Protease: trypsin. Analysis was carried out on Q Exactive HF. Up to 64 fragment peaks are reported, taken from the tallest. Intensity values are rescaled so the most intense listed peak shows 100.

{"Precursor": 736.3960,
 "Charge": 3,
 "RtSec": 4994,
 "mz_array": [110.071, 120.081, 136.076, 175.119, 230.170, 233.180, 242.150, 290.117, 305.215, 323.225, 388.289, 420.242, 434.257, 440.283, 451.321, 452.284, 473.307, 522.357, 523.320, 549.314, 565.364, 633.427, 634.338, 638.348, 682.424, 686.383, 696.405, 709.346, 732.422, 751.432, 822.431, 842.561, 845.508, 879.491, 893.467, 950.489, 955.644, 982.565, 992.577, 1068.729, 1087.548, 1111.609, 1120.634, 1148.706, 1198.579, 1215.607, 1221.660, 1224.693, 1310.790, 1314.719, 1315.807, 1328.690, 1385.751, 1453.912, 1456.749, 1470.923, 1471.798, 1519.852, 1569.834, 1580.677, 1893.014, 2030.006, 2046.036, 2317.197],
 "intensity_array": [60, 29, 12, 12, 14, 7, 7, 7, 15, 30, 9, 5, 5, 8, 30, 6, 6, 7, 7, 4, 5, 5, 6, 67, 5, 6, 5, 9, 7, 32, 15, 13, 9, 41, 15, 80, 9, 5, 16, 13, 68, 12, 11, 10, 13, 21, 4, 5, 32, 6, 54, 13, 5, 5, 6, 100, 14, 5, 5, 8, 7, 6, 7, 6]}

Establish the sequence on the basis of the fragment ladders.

The neutral mass is 2206.166 Da for the 3+ precursor at m/z 736.3960.

The y ladder begins at 19.018 (water plus a proton) and is read from the C-terminus:
y1 175.119: +156.101 = R
y? 549.314: +374.195 = an unassigned stretch
y? 709.346: +160.032 = C(+57.02)
y? 822.431: +113.085 = L/I
y? 893.467: +71.036 = A
y? 950.489: +57.022 = G
y? 1087.548: +137.059 = H
y? 1215.607: +128.059 = Q
y? 1328.690: +113.083 = L/I
y? 1456.749: +128.059 = Q
y? 1569.834: +113.085 = L/I
Interval from the last y ion to the full peptide (MH+): 637.34 = maybe F + W, or M(+15.99) + W, after taking off the terminal +304.21; order not shown

b ladder from the N-terminus, baseline proton = 1.007:
b1 452.284: +451.277 = F with the terminal +304.21
b2 523.320: +71.036 = A
b3 638.348: +115.028 = D
b4 751.432: +113.084 = L/I
b5 879.491: +128.059 = Q
b6 992.577: +113.086 = L/I
b7 1120.634: +128.057 = Q
b9 1314.719: +194.085 = maybe G + H; order not shown
b10 1385.751: +71.032 = A

These steps get as far as [+304.2071]-FADLQLQHGALC[+57.0215](374.195 Da)R, leaving the gaps open. Mass does not tell L from I, so L stands for either.

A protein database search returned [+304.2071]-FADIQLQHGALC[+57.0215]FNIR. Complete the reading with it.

374.195 Da is FNI, whose residues add up to 374.195.
Calculated mass 2206.164 Da; observed 2206.166 Da.

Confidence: confident, 99%
Assigned peaks:
- 175.119: y1
- 549.314: y4
- 709.346: y5
- 822.431: y6
- 893.467: y7
- 950.489: y8
- 1087.548: y9
- 1215.607: y10
- 1328.690: y11
- 1456.749: y12
- 1569.834: y13
- 452.284: b1
- 523.320: b2
- 638.348: b3
- 751.432: b4
- 879.491: b5
- 992.577: b6
- 1120.634: b7
- 1314.719: b9
- 1385.751: b10
- 1198.579: y10-NH3
- 242.150: int IQ
- 110.071: imm(H)
- 120.081: imm(F)
- 305.215: intact tag
Likely interfering peptide: [+304.2071]-LAENIHELWVMNK[+304.2071] [z=3] - y1 451.321, y2 565.364, y3 696.405, b4 732.422, b5 845.508, b6 982.565, b7 1111.609, b8 1224.693